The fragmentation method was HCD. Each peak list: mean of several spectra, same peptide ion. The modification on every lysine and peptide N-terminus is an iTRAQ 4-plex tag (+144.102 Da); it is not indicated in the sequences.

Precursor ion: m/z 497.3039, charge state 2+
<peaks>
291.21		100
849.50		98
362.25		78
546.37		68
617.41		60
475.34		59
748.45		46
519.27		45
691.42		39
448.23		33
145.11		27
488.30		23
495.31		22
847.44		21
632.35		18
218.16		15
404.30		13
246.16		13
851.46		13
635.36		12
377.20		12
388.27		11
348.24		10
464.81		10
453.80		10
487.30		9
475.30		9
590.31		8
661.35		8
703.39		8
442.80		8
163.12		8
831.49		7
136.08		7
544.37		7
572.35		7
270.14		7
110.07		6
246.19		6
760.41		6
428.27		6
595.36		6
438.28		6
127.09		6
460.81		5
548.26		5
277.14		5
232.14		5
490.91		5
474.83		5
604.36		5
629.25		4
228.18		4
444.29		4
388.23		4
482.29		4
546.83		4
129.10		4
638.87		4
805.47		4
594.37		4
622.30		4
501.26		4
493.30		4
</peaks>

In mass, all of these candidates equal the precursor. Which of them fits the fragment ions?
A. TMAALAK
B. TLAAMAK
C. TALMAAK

The peptide is TMAALAK (A). In terms of matched b and y ions, the counts are 12 for A, 8 for B and 6 for C.

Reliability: secure
Ion assignments:
* 145.11 = tag ion
* 218.16 = a1
* 246.16 = b1
* 291.21 = y1
* 362.25 = y2
* 377.20 = b2
* 448.23 = b3
* 475.34 = y3
* 488.30 = prec-H2O²⁺
* 501.26 = b4-H2O
* 519.27 = b4
* 546.37 = y4
* 604.36 = a5
* 617.41 = y5
* 632.35 = b5
* 703.39 = b6
* 748.45 = y6